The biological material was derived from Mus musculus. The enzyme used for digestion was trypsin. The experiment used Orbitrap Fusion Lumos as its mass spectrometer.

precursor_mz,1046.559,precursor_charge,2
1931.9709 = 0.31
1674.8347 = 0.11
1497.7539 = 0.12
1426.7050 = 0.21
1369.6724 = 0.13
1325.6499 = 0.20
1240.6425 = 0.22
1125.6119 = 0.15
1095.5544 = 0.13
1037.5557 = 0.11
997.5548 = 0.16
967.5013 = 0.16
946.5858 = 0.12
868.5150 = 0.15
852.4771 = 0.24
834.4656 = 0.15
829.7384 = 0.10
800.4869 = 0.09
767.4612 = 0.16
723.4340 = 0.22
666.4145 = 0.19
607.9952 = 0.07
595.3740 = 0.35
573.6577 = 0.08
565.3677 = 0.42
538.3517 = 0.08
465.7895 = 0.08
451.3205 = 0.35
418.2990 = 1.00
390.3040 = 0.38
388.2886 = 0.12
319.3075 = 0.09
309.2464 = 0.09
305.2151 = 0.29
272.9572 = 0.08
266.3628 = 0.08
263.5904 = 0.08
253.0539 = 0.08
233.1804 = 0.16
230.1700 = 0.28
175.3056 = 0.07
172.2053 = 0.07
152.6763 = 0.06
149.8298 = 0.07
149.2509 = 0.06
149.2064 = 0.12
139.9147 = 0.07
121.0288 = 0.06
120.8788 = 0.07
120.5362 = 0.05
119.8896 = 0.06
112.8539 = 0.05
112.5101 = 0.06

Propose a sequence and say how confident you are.
[TMTpro]-LFTTTEQDEQGSK[TMTpro]
Assignment confidence: 99%

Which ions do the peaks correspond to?
305.2151,tag ion
390.3040,a1+
418.2990,b1+
451.3205,y1+
538.3517,y2+
565.3677,b2+
595.3740,y3+
666.4145,b3+
723.4340,y4+
767.4612,b4+
834.4656,y5-H2O+
852.4771,y5+
868.5150,b5+
967.5013,y6+
997.5548,b6+
1037.5557,parent-H2O++
1095.5544,y7+
1125.6119,b7+
1240.6425,b8+
1325.6499,y9+
1369.6724,b9+
1426.7050,y10+
1497.7539,b10+